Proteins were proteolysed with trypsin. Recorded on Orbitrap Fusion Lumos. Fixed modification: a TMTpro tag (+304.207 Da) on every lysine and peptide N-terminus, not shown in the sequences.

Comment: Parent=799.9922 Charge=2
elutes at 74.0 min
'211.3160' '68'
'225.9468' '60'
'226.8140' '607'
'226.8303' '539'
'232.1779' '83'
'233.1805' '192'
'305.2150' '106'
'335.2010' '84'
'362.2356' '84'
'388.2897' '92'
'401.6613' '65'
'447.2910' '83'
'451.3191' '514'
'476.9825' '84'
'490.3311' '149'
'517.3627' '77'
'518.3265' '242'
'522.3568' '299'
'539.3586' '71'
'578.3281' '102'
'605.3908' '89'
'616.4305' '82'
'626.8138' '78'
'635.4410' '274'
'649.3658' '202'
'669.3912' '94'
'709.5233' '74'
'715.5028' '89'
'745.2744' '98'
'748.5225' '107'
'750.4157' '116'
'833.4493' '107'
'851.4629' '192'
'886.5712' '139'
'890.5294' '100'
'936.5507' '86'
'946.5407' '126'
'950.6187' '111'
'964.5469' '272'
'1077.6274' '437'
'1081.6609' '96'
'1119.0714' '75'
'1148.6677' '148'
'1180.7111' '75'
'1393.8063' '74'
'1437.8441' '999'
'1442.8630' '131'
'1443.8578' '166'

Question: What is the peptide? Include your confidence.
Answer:
1. GGVMTTLIAK 99%

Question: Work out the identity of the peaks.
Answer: 451.3191 -> y1 | 1077.6274 -> b8 | 522.3568 -> y2 | 635.4410 -> y3 | 964.5469 -> b7 | 518.3265 -> b3 | 649.3658 -> b4 | 851.4629 -> b6 | 490.3311 -> a3 | 1148.6677 -> b9 | 946.5407 -> b7-H2O | 750.4157 -> b5 | 950.6187 -> y6 | 748.5225 -> y4 | 833.4493 -> b6-H2O | 305.2150 -> tag ion | 1081.6609 -> y7 | 936.5507 -> a7 | 362.2356 -> b1

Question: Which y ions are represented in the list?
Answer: y1, y2, y3, y4, y6 and y7.

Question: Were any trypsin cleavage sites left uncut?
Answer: No, none.